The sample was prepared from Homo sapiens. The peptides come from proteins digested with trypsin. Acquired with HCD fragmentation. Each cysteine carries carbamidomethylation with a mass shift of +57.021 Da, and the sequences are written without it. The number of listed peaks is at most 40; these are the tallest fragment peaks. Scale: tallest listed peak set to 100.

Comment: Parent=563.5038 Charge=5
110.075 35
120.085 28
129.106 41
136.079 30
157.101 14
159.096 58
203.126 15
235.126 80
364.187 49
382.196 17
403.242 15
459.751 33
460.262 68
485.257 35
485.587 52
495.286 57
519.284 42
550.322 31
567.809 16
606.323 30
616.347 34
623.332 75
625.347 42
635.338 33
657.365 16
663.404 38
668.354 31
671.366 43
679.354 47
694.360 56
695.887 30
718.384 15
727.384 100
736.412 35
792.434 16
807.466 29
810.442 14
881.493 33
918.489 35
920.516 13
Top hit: HPFIEWARPPQPSGVEKAKAMPSPR
Certainty: 60%
Explained peaks:
m/z 679.35: y13(2+)